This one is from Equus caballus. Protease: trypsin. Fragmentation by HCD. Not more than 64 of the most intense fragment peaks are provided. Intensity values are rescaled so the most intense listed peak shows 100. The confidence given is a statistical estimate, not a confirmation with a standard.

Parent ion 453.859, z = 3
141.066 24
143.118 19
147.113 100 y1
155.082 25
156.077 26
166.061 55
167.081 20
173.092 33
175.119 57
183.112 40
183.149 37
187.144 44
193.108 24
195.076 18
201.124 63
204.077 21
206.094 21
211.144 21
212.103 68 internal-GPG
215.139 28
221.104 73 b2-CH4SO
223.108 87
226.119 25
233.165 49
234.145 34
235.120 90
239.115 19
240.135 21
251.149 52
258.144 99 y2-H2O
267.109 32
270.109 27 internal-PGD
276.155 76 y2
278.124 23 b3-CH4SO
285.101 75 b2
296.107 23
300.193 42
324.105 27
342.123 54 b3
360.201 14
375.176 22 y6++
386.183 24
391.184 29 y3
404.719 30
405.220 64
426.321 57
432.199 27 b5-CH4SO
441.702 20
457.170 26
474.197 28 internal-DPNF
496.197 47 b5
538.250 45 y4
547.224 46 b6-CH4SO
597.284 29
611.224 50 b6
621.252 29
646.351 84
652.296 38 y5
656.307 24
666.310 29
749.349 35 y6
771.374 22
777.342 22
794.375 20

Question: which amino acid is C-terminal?
Lysine (K)

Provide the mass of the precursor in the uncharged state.
It comes to 1358.555 Da, via (m/z − 1.00728) × 3.

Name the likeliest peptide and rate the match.
HM[+15.9949]GPGDPNFDEK
Confidence in the match: confident, 98%

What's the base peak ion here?
Assignment for m/z 147.113: y1, i.e. the last residue (K), charge 1+.

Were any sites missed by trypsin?
No missed sites.

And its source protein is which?
Uterocalin (Q28388), residues 20 to 31; the same sequence is also encoded elsewhere (other genes: 3).

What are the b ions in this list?
b2, b3, b5 and b6.